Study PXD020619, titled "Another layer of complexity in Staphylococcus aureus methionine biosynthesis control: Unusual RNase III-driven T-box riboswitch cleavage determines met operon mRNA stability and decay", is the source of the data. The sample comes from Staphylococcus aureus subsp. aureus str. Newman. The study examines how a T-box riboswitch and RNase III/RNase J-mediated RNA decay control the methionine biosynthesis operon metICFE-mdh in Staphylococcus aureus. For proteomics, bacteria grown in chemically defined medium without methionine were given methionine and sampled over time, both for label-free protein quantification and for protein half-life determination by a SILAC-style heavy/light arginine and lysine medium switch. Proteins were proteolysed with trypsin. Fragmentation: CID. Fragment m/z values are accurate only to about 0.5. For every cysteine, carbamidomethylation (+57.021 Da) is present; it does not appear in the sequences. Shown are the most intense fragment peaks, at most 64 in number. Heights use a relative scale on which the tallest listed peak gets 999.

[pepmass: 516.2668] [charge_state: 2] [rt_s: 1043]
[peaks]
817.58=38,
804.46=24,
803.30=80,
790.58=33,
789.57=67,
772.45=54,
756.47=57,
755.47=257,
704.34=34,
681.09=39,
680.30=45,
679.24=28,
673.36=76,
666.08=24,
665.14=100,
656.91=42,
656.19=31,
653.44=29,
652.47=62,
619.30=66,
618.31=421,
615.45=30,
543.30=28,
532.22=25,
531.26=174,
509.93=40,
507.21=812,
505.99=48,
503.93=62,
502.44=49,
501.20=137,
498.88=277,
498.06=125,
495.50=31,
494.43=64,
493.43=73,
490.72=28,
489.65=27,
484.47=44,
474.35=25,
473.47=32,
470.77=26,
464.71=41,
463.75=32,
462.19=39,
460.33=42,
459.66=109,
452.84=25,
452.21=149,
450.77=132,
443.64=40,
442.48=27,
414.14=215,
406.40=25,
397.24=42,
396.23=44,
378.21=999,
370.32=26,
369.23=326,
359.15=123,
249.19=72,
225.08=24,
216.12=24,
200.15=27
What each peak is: 359.15 y3 +LAR, 531.26 y5 +GD, 618.31 y6 +S, 755.47 y7 +H, 378.21 y7(2+), 459.66 y8(2+) +Y, 414.14 b3 +LYH, 501.20 b4 +S, 673.36 b6 +GD, 369.23 y7-H2O(2+), 450.77 y8-H2O(2+), 396.23 b3-H2O, 249.19 a2, 507.21 precursor-H2O(2+), 532.22 y5 isotope, 619.30 y6 isotope, 756.47 y7 isotope
Candidate: LYHSGDLAR
Chance of being right: 0.99
Theoretical neutral mass: 1030.5196 Da
Bonds covered: 5 of 8
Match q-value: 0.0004
Protein match: Putative long chain fatty acid-CoA ligase VraA (NWMN_0123, A0A0H3K687)
Residues: 1805-1813
Precursor neutral mass: 1030.519 Da